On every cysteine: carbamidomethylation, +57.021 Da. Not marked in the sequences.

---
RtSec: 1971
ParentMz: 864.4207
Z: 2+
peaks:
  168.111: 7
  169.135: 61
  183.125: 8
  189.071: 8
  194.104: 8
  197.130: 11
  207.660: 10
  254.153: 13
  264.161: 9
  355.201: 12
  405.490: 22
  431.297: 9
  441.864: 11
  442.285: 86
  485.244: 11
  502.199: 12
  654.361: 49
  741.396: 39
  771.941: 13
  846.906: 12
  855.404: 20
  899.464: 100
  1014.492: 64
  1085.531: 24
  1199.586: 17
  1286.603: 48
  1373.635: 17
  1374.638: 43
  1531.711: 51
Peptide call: PVGTSSNADSASPDLGPR [99%]
Modifications: none
Precursor error: +8.5 ppm
Backbone bonds with an ion: 11 of 17
Protein match: Epidermal growth factor receptor kinase substrate 8-like protein 1 (EPS8L1, Q8TE68)
Protein positions: 228-245
Protein's organism: Homo sapiens
Order taken from the database: P1-V2, S10-A11, P13-D14, L15-R18
Fragment ions:
169.135 a2
197.130 b2
254.153 b3
355.201 b4
442.285 y4
654.361 y6
741.396 y7
899.464 y9
1014.492 y10
1085.531 y11
1199.586 y12
1286.603 y13
1373.635 y14
1531.711 y16

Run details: The sample is from Homo sapiens. Fragmentation by HCD.